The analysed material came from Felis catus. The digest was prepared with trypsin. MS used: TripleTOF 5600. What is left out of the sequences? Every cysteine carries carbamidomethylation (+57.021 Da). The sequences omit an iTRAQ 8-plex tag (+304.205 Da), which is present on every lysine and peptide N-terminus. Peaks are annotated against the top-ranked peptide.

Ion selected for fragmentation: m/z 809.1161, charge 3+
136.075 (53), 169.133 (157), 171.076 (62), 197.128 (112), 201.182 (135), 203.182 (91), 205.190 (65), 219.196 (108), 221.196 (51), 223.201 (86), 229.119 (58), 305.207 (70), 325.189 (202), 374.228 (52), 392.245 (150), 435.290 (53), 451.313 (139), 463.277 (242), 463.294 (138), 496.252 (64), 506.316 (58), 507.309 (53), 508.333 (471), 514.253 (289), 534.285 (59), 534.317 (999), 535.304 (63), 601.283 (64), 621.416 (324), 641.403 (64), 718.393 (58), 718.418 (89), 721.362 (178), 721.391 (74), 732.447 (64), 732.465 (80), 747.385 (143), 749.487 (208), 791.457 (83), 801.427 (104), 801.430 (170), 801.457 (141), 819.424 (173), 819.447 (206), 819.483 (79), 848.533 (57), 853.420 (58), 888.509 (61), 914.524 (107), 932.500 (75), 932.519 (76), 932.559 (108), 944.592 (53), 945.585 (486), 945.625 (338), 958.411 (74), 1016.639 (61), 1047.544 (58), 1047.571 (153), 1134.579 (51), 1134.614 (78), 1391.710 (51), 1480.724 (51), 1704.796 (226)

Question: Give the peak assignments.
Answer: y1 = 451.313, y2 = 508.333, y3 = 621.416, y4 = 749.487, y5 = 848.533, y6 = 945.585, y7 = 1016.639, y12²⁺ = 747.385, b1 = 392.245, b2 = 463.277, b3 = 534.317, b5 = 718.393, b6 = 819.447, b7 = 932.519, b8 = 1047.571, b9 = 1134.579, b13 = 1480.724, y4-NH3 = 732.447, b6-H2O = 801.430, b7-H2O = 914.524, b12-H2O = 1391.710, a2 = 435.290, a3 = 506.316, whole tag = 305.207

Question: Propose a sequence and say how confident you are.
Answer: SAAPSTLDSSSTAPVQLGK
Assignment confidence: 99%

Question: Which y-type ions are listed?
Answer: y1, y2, y3, y4, y5, y6, y7 and y12.

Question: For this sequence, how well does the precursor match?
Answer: Since the calculated m/z is 809.1180, the error works out to -2.3 ppm.

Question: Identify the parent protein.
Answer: Signal recognition particle receptor subunit beta (SRPRB, A0ABI7XYM7), residues 234 to 252.

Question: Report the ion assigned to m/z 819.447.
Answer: m/z 819.447 corresponds to b6, i.e. the first 6 residues (SAAPST), charge 1+.